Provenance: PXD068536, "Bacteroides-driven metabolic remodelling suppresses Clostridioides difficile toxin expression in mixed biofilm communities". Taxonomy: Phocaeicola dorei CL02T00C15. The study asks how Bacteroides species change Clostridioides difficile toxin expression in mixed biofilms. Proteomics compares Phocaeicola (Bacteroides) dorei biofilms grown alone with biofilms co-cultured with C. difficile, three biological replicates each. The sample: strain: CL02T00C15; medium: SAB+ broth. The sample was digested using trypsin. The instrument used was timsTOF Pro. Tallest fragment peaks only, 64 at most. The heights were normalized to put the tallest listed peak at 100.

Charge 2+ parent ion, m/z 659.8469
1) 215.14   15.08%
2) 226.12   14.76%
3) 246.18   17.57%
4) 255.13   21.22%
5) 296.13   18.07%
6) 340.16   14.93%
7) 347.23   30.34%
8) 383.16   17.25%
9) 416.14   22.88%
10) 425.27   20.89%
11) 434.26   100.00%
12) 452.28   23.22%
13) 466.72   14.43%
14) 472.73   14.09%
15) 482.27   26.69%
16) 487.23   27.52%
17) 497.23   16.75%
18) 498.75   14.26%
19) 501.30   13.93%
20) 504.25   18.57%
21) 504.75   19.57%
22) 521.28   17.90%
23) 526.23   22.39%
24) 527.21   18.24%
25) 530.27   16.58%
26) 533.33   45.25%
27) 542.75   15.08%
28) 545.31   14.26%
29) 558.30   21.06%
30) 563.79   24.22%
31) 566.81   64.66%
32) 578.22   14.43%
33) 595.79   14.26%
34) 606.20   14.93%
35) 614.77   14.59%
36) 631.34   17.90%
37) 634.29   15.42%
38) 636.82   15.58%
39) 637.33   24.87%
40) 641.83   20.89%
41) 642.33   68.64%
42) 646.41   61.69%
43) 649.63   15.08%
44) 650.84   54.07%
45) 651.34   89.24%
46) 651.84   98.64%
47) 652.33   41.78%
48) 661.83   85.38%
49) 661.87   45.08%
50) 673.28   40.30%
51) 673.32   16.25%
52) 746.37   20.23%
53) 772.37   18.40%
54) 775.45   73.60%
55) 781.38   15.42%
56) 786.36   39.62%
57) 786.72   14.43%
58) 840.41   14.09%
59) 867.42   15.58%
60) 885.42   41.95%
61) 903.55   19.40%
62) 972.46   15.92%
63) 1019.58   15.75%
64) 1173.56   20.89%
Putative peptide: GENDKELVSTVK [99%]
Calculated monoisotopic mass: 1317.6776 Da | Bond coverage: 9 of 11 | Precursor neutral mass: 1317.679 Da | Order taken from the database: N3-D4, V11-K12
Fragment annotation:
1) 215.14   15.08% <unknown>
2) 226.12   14.76% <unknown>
3) 246.18   17.57% <y2>
4) 255.13   21.22% <unknown>
5) 296.13   18.07% <unknown>
6) 340.16   14.93% <unknown>
7) 347.23   30.34% <y3>
8) 383.16   17.25% <unknown>
9) 416.14   22.88% <b4>
10) 425.27   20.89% <unknown>
11) 434.26   100.00% <y4>
12) 452.28   23.22% <y8²⁺>
13) 466.72   14.43% <unknown>
14) 472.73   14.09% <unknown>
15) 482.27   26.69% <unknown>
16) 487.23   27.52% <unknown>
17) 497.23   16.75% <unknown>
18) 498.75   14.26% <unknown>
19) 501.30   13.93% <unknown>
20) 504.25   18.57% <unknown>
21) 504.75   19.57% <unknown>
22) 521.28   17.90% <unknown>
23) 526.23   22.39% <b5-H2O>
24) 527.21   18.24% <b5-NH3>
25) 530.27   16.58% <unknown>
26) 533.33   45.25% <y5>
27) 542.75   15.08% <unknown>
28) 545.31   14.26% <unknown>
29) 558.30   21.06% <y10-NH3²⁺>
30) 563.79   24.22% <unknown>
31) 566.81   64.66% <y10²⁺>
32) 578.22   14.43% <unknown>
33) 595.79   14.26% <unknown>
34) 606.20   14.93% <unknown>
35) 614.77   14.59% <unknown>
36) 631.34   17.90% <y11²⁺>
37) 634.29   15.42% <unknown>
38) 636.82   15.58% <unknown>
39) 637.33   24.87% <unknown>
40) 641.83   20.89% <unknown>
41) 642.33   68.64% <unknown>
42) 646.41   61.69% <y6>
43) 649.63   15.08% <unknown>
44) 650.84   54.07% <p-H2O²⁺>
45) 651.34   89.24% <p-NH3²⁺>
46) 651.84   98.64% <p-NH3²⁺ M+1>
47) 652.33   41.78% <unknown>
48) 661.83   85.38% <unknown>
49) 661.87   45.08% <unknown>
50) 673.28   40.30% <b6>
51) 673.32   16.25% <unknown>
52) 746.37   20.23% <unknown>
53) 772.37   18.40% <unknown>
54) 775.45   73.60% <y7>
55) 781.38   15.42% <unknown>
56) 786.36   39.62% <b7>
57) 786.72   14.43% <unknown>
58) 840.41   14.09% <unknown>
59) 867.42   15.58% <b8-H2O>
60) 885.42   41.95% <b8>
61) 903.55   19.40% <y8>
62) 972.46   15.92% <b9>
63) 1019.58   15.75% <unknown>
64) 1173.56   20.89% <unknown>